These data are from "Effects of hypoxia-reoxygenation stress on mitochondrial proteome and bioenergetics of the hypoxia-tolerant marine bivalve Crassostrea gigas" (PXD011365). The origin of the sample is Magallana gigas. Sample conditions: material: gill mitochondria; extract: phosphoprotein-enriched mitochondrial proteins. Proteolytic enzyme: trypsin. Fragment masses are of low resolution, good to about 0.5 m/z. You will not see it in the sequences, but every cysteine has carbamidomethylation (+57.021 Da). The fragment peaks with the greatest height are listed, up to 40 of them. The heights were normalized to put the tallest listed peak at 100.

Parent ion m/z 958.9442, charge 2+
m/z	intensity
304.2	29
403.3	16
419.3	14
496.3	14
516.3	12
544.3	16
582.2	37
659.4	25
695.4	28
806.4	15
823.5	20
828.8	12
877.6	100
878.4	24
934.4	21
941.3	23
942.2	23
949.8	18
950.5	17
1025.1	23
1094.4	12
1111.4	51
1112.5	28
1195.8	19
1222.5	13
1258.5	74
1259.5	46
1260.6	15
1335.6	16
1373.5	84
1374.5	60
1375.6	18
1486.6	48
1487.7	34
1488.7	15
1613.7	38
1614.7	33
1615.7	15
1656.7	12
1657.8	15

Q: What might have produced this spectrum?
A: YPGLLDFCQQLYDER
Probability: 99%
Competing matches: none found

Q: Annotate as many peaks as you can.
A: y2 at 304.2; y3 at 419.3; a5 at 516.3; b5 at 544.3; y4 at 582.2; b6 at 659.4; y5 at 695.4; b7 at 806.4; y6 at 823.5; y13 2+ at 828.8; y14 2+ at 877.6; y7-NH3 at 934.4; p-H2O 2+ at 949.8; b9 at 1094.4; y8 at 1111.4; y8 M+1 at 1112.5; b10 at 1222.5; y9 at 1258.5; y9 M+1 at 1259.5; b11 at 1335.6; y10 at 1373.5; y10 M+1 at 1374.5; y11 at 1486.6; y11 M+1 at 1487.7; b13 at 1613.7; b13 M+1 at 1614.7; y13 at 1656.7